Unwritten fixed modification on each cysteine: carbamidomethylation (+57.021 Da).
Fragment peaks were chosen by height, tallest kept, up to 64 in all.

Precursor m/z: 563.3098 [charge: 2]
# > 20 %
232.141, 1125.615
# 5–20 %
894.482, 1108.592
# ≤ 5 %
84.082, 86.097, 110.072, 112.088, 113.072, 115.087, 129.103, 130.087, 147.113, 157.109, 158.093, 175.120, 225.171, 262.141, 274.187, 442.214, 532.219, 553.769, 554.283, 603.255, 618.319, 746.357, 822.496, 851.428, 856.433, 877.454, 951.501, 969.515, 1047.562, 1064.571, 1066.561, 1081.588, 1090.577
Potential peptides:
1. RLTHTLGDGR: secure, 99%
Formula: C46H80N18O15
Calculated monoisotopic mass: 1124.6051 Da
Mass error: -0.0 ppm
Explained intensity: 75%
Bond coverage: 5 of 9
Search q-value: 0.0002
From protein: Major membrane protein I (mmpI3, A0ABY3YTV6)
Residues: 69-78
Taxon: Streptomyces rimosus
Order not shown by the fragments: T3-H4, T5-D8
Peak labels: 86.10 imm. L/I | 110.07 imm. H | 112.09 imm. R-NH3 | 157.11 y1-H2O+ | 158.09 y1-NH3+ | 175.12 y1+ | 232.14 y2+ | 618.32 y6+ | 856.43 y8+ | 877.45 b8-NH3+ | 894.48 b8+ | 951.50 b9+ | 969.52 y9+ | 1125.62 precursor+

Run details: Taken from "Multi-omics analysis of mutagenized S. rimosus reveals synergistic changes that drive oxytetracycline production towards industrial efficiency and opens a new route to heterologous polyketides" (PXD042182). Origin (species): Streptomyces rimosus subsp. rimosus. The sample: material: cells. Protease for the digest: trypsin. Analysis was carried out on Q Exactive HF. Charge deconvolution was applied to those fragments whose charge was readable.